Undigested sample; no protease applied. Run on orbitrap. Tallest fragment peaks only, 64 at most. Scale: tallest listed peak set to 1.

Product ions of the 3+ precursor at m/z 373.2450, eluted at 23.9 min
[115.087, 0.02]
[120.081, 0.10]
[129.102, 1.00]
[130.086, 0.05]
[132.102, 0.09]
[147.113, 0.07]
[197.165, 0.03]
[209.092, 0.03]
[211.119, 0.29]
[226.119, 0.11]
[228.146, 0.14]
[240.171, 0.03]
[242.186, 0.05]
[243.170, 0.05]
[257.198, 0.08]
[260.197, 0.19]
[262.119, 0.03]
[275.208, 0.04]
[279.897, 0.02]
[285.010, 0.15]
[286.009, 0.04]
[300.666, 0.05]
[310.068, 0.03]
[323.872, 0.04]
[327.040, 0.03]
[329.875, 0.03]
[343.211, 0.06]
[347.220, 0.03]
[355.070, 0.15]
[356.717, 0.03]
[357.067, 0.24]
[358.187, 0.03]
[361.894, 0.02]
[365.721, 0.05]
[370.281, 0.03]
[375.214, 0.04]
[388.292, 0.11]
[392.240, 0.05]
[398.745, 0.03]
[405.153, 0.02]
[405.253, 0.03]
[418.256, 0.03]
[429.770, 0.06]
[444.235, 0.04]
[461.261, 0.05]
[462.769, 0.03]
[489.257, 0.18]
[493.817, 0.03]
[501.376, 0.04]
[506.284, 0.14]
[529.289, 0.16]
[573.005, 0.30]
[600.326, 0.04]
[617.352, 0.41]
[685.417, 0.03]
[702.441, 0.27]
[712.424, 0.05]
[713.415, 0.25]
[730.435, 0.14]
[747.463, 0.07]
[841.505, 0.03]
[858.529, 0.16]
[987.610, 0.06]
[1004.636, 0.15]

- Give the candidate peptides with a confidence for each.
  ARFNKIKKL
Confidence in the match: confident
Alternatives: n/a

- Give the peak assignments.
  132.102: y1, 260.197: y2, 388.292: y3, 501.376: y4, 228.146: b2, 375.214: b3, 489.257: b4, 617.352: b5, 730.435: b6, 365.721: b6 2+, 858.529: b7, 429.770: b7 2+, 493.817: b8 2+, 242.186: y2-H2O, 243.170: y2-NH3, 370.281: y3-H2O, 211.119: b2-NH3, 358.187: b3-NH3, 600.326: b5-NH3, 300.666: b5-NH3 2+, 712.424: b6-H2O, 713.415: b6-NH3, 356.717: b6-H2O 2+, 841.505: b7-NH3, 347.220: a3, 461.261: a4, 702.441: a6, 257.198: internal KK, 262.119: internal FN, 120.081: immonium F